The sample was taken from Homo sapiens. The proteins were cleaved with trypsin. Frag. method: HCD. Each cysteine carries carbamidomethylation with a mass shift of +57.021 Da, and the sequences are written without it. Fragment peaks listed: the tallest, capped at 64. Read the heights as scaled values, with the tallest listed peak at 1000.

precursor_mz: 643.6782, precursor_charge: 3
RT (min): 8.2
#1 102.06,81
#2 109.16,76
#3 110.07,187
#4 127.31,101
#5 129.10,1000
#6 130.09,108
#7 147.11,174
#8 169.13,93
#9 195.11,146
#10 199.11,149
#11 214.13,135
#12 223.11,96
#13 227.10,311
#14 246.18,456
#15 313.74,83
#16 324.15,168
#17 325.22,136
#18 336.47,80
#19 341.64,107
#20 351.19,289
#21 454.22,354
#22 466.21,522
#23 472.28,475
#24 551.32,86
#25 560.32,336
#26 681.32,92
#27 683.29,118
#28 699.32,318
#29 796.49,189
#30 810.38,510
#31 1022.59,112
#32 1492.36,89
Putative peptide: GRHN(+0.98)SEKPPEPVKPEVK - 99%
Elemental formula: C84H137N25O27
Monoisotopic mass: 1928.0116 Da
Precursor error: +0.6 ppm
Explained intensity: 83%
Bond coverage: 9 of 16
Taxon: Homo sapiens
Measured neutral mass: 1928.013 Da
Order not shown by the fragments: G1-R2, S5-K7, P9-E10, P11-K13, P14-E15
Fragment assignments:
102.06 → imm E
110.07 → imm H
129.10 → y1-H2O
130.09 → y1-NH3
147.11 → y1
195.11 → internal PP
199.11 → internal PE-CO
214.13 → b2
227.10 → internal PE
246.18 → y2
324.15 → internal PPE
325.22 → internal PVK
351.19 → b3
454.22 → b8^2+
466.21 → b4
472.28 → y4
551.32 → y10-H2O^2+
560.32 → y10^2+
796.49 → y7
810.38 → b7
1022.59 → y9